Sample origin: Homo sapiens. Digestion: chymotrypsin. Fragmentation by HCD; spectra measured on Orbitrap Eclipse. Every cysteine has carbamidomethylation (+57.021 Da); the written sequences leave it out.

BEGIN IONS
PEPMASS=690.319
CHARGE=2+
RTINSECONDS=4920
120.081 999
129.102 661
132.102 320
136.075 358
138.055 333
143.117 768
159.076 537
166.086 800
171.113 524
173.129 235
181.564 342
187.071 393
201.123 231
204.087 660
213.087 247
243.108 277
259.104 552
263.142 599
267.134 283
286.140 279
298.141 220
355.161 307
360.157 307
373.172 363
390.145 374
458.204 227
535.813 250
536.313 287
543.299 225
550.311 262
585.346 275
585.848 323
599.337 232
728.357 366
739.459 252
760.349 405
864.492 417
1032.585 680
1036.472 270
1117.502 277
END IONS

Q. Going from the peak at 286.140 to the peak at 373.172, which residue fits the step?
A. Observed 87.032, residue mass 87.032, matched to serine (S).

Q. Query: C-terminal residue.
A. It is leucine or isoleucine (L/I).

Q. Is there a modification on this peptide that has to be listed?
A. Nope.

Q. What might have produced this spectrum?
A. AVDSLNQMSGNML 99%

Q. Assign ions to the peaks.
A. 132.102 = y1, 143.117 = a2, 171.113 = b2, 259.104 = internal-SGN, 263.142 = y2, 286.140 = b3, 355.161 = b4-H2O, 360.157 = y3-NH3, 373.172 = b4, 390.145 = internal-MSGN, 728.357 = b7, 1117.502 = b11

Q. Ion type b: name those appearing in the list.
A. b2, b3, b4, b7 and b11.

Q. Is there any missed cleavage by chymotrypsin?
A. Number missed: 1, directly after L5.

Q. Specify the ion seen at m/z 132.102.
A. Peak m/z 132.102 -> y1: the last residue (L), charge 1+.